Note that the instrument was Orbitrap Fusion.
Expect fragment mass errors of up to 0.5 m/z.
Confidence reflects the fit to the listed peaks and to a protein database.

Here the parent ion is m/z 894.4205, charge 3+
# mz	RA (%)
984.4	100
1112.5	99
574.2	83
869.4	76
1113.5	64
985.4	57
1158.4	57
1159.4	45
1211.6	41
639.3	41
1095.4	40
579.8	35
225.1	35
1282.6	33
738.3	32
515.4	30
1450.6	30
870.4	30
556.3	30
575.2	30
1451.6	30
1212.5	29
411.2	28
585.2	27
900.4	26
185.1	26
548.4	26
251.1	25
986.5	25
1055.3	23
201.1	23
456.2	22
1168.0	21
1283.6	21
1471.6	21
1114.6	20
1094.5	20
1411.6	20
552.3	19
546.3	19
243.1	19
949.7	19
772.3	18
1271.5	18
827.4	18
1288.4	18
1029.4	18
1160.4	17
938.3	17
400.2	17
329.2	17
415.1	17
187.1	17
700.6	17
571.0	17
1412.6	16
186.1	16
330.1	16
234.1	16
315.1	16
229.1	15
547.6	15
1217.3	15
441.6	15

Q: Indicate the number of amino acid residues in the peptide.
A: Peptide length = 23 residues.

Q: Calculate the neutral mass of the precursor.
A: Computed: 2680.240 Da. Method: (m/z − 1.00728) × 3.

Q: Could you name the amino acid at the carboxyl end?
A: Arginine [R].

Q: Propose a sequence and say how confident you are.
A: HSSVYPTQEELEAVQNMVSHTER(+10) [99%]

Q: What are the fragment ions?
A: y1 (185.1), y3 (415.1), y4 (552.3), y5 (639.3), y6 (738.3), y7 (869.4), b2 (225.1), b4 (411.2), b5 (574.2), b7 (772.3), b8 (900.4), b9 (1029.4), b9(2+) (515.4), b10 (1158.4), b10(2+) (579.8), b11 (1271.5), b13 (1471.6), y9-NH3 (1094.5), b5+i (575.2), y7+i (870.4), b10+i (1159.4)

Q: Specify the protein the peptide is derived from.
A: Interleukin enhancer-binding factor 3 (ILF3, Q12906), residues 18 to 40.